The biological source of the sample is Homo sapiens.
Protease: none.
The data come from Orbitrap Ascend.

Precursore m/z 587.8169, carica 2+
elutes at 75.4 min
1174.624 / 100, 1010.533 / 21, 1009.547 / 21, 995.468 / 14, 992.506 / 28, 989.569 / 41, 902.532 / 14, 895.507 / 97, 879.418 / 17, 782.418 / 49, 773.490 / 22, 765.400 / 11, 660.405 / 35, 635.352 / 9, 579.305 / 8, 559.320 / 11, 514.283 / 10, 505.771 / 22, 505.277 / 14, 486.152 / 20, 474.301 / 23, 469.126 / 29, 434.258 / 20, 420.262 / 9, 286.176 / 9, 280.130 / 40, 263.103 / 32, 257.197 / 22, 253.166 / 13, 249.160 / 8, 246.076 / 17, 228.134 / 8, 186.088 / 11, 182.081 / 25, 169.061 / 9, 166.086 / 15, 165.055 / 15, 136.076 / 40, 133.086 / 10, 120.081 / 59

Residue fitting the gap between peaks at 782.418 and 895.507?
The gap equals 113.089 and corresponds to leucine or isoleucine (L/I), which has a residue mass of 113.084.

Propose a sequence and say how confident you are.
KKYSQFINF, 0.99

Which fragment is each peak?
166.086 y1 +F, 280.130 y2 +N, 257.197 b2 +KK, 420.262 b3 +Y, 635.352 b5 +SQ, 782.418 b6 +F, 895.507 b7 +I, 1009.547 b8 +N, 505.277 b8++, 263.103 y2-NH3, 765.400 b6-NH3, 579.305 parent-NH3++, 1174.624 parent, 228.134 internal IN, 120.081 Imm-F, 136.076 Imm-Y

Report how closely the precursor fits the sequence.
Error in ppm: +0.9 (calculated m/z 587.8164).